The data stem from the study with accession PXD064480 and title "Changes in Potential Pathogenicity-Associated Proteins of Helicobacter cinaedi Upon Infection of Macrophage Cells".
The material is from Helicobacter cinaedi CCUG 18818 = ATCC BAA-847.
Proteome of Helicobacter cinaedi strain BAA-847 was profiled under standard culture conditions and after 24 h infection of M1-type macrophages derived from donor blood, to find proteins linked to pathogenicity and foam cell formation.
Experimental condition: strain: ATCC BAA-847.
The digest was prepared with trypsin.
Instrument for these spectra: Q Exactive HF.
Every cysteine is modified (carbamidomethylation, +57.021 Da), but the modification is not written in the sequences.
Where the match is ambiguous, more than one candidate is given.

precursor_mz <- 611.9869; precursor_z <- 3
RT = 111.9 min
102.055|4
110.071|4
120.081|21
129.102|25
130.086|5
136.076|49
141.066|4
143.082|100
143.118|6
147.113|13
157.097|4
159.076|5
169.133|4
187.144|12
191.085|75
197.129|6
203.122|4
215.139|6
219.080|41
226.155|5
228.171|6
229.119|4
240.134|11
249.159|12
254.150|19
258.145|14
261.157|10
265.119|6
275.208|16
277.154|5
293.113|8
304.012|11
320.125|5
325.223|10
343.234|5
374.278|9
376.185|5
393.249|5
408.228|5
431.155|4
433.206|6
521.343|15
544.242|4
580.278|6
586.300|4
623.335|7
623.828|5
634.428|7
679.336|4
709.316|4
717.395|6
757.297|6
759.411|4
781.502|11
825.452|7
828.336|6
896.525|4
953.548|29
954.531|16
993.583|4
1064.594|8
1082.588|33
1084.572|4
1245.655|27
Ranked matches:
  SMVGTLYEGDFLFVKK | confident
Mass error: +0.3 ppm
Source protein: Signal peptidase I (lepB, A0AAI8MLT8)
Organism: Helicobacter cinaedi
Observed mass: 1832.939 Da
Fragment annotation: 102.055 (immonium E), 120.081 (immonium F), 129.102 (y1-H2O), 130.086 (y1-NH3), 136.076 (immonium Y), 141.066 (int GT-H2O), 147.113 (y1), 157.097 (int VG), 159.076 (int GT), 187.144 (int TL-CO), 191.085 (a2), 197.129 (int TL-H2O), 215.139 (int TL), 219.080 (b2), 228.171 (int VK), 240.134 (int VGT-H2O), 249.159 (int LY-CO), 258.145 (int VGT), 265.119 (int YE-CO), 275.208 (y2), 277.154 (int LY), 293.113 (int YE), 320.125 (int GDF), 374.278 (y3), 376.185 (int DFL), 408.228 (int FLF), 433.206 (int GDFL), 521.343 (y4), 623.335 (y10++), 634.428 (y5), 781.502 (y6), 896.525 (y7), 953.548 (y8), 1082.588 (y9), 1245.655 (y10)